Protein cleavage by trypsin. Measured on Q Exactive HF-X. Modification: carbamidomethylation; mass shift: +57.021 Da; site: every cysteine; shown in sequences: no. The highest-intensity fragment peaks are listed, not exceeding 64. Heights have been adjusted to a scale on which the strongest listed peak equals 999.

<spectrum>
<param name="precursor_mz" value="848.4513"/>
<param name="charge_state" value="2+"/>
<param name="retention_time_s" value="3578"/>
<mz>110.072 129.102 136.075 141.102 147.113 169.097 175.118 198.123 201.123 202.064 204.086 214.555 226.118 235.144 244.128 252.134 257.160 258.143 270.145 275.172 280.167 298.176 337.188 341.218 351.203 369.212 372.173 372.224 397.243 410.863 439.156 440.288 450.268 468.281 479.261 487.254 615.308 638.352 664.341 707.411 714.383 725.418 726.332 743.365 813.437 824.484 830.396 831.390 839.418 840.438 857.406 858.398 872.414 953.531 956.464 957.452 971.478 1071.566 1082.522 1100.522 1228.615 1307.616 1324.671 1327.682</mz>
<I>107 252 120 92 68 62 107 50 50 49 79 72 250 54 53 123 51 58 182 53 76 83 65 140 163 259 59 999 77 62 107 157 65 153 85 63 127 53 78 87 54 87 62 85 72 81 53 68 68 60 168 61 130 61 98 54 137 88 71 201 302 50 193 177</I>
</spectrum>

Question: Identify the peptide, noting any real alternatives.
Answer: APTVVKEVEQGADPQK (confident, 99%)

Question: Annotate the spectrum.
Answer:
* 129.102 = y1-H2O+
* 141.102 = a2+
* 147.113 = y1+
* 169.097 = b2+
* 198.123 = internal PQ-CO
* 201.123 = internal TV
* 226.118 = internal PQ
* 252.134 = b3-H2O+
* 257.160 = y2-H2O+
* 258.143 = y2-NH3+
* 270.145 = b3+
* 275.172 = y2+
* 280.167 = internal PTV-H2O
* 298.176 = internal PTV
* 341.218 = a4+
* 351.203 = b4-H2O+
* 369.212 = b4+
* 372.224 = y3+
* 397.243 = internal PTVV
* 440.288 = a5+
* 450.268 = b5-H2O+
* 468.281 = b5+
* 487.254 = y4+
* 615.308 = y6+
* 664.341 = y12++
* 707.411 = b7-H2O+
* 725.418 = b7+
* 743.365 = y7+
* 824.484 = b8+
* 872.414 = y8+
* 953.531 = b9+
* 971.478 = y9+
* 1100.522 = y10+
* 1228.615 = y11+
* 1324.671 = b13+
* 1327.682 = y12+